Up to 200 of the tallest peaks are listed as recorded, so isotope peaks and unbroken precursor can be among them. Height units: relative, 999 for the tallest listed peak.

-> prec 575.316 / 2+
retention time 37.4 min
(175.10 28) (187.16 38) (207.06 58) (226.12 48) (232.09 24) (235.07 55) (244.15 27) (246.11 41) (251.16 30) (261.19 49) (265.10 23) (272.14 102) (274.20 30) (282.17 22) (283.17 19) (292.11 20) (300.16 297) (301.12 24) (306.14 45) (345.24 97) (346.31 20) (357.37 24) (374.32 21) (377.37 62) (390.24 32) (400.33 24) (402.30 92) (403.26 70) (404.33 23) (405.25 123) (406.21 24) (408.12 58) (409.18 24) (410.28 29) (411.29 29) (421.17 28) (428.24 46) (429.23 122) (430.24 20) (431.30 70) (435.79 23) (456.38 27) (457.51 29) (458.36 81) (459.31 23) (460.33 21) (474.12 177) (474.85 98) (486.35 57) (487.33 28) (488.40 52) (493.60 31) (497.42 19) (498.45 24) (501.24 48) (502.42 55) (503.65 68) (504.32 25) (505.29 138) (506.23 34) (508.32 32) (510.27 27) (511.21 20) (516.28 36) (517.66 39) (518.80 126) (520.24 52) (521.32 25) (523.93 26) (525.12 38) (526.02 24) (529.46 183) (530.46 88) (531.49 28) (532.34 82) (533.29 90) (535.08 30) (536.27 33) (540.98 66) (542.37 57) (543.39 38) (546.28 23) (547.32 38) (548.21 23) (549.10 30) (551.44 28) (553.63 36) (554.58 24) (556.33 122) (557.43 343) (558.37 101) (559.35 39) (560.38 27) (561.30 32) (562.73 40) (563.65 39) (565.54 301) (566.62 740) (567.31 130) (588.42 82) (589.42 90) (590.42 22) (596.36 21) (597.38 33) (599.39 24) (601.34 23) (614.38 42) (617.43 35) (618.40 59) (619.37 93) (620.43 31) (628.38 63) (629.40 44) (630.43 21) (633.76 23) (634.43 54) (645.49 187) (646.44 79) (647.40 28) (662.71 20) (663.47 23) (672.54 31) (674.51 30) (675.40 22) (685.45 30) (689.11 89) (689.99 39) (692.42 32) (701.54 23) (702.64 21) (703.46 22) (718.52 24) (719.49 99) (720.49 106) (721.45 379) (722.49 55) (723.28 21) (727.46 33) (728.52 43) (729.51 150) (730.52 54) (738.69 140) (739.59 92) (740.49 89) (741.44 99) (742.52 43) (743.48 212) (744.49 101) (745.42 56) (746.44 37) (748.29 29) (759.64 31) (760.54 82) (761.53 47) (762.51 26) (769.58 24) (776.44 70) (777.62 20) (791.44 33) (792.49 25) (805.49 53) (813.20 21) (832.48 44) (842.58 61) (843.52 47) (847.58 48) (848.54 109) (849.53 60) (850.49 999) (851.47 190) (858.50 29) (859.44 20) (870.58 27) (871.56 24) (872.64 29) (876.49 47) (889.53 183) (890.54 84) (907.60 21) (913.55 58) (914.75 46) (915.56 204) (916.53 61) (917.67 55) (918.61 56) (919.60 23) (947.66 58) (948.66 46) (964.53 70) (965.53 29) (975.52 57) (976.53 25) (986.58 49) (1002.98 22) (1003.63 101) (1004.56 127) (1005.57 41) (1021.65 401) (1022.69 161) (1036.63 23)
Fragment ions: 566.62 (prec-H2O++) | 1021.65 (y10) | 743.48 (y7-NH3) | 645.49 (y6) | 889.53 (b9) | 1022.69 (y10 isotope) | 505.29 (b5) | 1004.56 (y10-NH3) | 744.49 (y7-NH3 isotope) | 1003.63 (b10) | 719.49 (b7) | 890.54 (b9 isotope) | 760.54 (y7) | 532.34 (y5) | 646.44 (y6 isotope) | 776.44 (b8) | 431.30 (y4) | 618.40 (b6) | 261.19 (y2) | 761.53 (y7 isotope) | 1005.57 (y10-NH3 isotope) | 506.23 (b5 isotope) | 390.24 (b4) | 374.32 (y3) | 777.62 (b8 isotope)
Top candidate: KGGFDLTGLNK (very high)
Molecular formula: C51H84N14O16
Monoisotopic mass: 1148.6190 Da
Share of listed intensity explained: 23%
Cleavages seen: 8 of 10
Observed mass: 1148.617 Da

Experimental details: Experimental condition: run type: fraction series; organism: Methanosaeta and Candidatus Velamenicoccus archaeovorus (enrichment culture); material: cells; medium: methanogenic medium with limonene as carbon source; fraction: gel slice 10. Digestion protease: trypsin. Which instrument and fragmentation? LTQ Orbitrap Velos and CID. The fragment scans are low resolution (about ±0.5 m/z).